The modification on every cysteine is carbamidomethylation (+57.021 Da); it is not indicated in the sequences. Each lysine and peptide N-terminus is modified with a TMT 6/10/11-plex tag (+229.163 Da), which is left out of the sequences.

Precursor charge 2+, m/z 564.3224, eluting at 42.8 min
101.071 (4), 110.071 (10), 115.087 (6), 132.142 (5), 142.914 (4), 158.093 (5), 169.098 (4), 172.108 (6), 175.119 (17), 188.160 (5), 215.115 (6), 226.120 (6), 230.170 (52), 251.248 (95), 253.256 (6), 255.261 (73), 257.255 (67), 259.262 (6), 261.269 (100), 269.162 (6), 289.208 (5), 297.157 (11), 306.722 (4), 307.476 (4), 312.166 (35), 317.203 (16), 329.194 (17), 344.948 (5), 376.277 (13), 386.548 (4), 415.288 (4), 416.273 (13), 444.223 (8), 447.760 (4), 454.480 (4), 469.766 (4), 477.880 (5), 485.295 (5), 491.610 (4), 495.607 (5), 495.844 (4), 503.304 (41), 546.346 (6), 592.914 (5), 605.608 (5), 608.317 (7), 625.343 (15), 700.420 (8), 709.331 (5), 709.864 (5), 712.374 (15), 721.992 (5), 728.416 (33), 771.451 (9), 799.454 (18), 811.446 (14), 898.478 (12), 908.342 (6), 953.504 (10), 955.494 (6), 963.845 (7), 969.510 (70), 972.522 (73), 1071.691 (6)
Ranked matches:
* SVSPQAPGR (99%)
Modified residues: only the fixed ones | Formula: C45[13C]4H83N14[15N]O15 | Calculated mass: 1126.6298 Da | Precursor error: +0.4 ppm | Share of listed intensity explained: 33% | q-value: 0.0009 | Protein match: SH2 domain-containing protein (MGAL_10B042320, A0A8B6F025) | Residues: 474-482 | Measured neutral mass: 1126.630 Da
Explained peaks:
101.071  imm(Q)
158.093  y1-17
175.119  y1
215.115  y2-17
226.120  int(APG)
230.170  cleaved tag
289.208  a1
297.157  int(PQA)
312.166  y3-17
317.203  b1
329.194  y3
416.273  b2
485.295  b3-18
503.304  b3
608.317  y6-17
625.343  y6
700.420  a5
712.374  y7
728.416  b5
799.454  b6
811.446  y8

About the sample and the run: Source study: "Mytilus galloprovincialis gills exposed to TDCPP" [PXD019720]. Species of origin: Mytilus galloprovincialis. Proteins were digested with trypsin. Acquisition was done on LTQ Orbitrap Elite.